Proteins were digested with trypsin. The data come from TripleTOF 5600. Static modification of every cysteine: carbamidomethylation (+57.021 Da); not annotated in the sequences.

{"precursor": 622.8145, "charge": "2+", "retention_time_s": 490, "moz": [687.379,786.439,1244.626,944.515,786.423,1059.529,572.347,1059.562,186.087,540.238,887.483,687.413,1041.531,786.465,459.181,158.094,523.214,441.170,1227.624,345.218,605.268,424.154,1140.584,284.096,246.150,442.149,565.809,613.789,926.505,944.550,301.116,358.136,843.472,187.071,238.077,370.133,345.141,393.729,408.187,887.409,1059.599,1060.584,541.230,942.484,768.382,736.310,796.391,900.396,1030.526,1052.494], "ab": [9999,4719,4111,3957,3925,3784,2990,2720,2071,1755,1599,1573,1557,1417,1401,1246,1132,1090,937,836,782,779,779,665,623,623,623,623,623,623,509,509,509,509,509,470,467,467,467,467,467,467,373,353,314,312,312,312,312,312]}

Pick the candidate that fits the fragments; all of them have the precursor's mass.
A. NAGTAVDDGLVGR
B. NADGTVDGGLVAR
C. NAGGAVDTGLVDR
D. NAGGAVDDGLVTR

B. Series b and y, matched ions: 2 for A, 13 for B, 2 for C and 2 for D.

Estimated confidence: near certain, 99%
Peak assignments: 345.218 (y(3)), 572.347 (y(6)), 687.379 (y(7)), 786.439 (y(8)), 393.729 (y(8)++), 887.483 (y(9)), 944.515 (y(10)), 1059.529 (y(11)), 186.087 (b(2)), 301.116 (b(3)), 358.136 (b(4)), 459.181 (b(5)), 900.396 (b(10)), 926.505 (y(10)-H2O), 1041.531 (y(11)-H2O), 441.170 (b(5)-H2O), 442.149 (b(5)-NH3), 540.238 (b(6)-H2O), 541.230 (b(6)-NH3), 1052.494 (b(12)-H2O), 158.094 (a(2)), 1244.626 (precursor), 187.071 (int(AD)), 345.141 (int(ADGT))